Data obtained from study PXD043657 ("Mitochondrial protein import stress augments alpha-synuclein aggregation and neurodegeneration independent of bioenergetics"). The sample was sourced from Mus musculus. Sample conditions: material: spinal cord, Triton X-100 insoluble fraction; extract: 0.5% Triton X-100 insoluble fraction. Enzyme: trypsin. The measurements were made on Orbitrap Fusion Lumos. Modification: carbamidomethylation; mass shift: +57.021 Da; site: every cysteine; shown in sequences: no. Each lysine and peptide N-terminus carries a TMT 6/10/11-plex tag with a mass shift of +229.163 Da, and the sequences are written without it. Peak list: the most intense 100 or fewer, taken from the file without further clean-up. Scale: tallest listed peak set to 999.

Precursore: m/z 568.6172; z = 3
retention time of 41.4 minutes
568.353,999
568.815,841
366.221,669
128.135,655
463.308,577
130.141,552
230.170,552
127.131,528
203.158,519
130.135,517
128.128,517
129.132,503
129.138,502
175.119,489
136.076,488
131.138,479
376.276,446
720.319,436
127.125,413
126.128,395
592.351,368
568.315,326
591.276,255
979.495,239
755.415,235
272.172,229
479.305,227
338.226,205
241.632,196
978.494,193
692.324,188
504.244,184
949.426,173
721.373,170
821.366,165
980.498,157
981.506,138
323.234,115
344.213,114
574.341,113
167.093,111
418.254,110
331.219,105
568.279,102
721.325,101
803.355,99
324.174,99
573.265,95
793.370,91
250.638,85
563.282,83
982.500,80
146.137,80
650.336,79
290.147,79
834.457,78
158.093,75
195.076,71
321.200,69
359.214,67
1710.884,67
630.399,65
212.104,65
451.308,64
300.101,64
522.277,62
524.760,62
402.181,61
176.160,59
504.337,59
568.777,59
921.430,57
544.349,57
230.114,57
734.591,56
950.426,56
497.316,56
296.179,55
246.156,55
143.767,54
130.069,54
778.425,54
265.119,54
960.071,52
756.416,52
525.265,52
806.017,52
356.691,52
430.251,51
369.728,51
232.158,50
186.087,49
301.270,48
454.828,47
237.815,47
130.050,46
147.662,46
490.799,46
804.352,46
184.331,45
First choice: NCSETQYESK, almost certain, 99%
Modifications: only the fixed ones | Molecular formula: C65[13C]8H116N16[15N]2O26S | Monoisotopic mass: 1702.8238 Da | Precursor mass error: +3.5 ppm | Share of listed intensity explained: 53% | Protein: 14-3-3 protein gamma (Ywhag, P61982) | Order taken from the database: none
Peaks accounted for:
y1+ 376.276
y2+ 463.308
y2++ 232.158
y3+ 592.351
y4+ 755.415
b1+ 344.213
b2+ 504.244
b3+ 591.276
b4+ 720.319
b5+ 821.366
b6+ 949.426
y3-H2O+ 574.341
b3-H2O+ 573.265
b5-H2O+ 803.355
a3+ 563.282
a4+ 692.324
a5+ 793.370
a6+ 921.430
imm Y 136.076
cleaved tag 230.170
reporter ion 126.128
reporter ion 127.125
reporter ion 127.131
reporter ion 128.128
reporter ion 128.135
reporter ion 129.132
reporter ion 129.138
reporter ion 130.135
reporter ion 130.141
reporter ion 131.138
b4+ iso1 721.325
y4+ iso1 756.416
b5-H2O+ iso1 804.352
b6+ iso1 950.426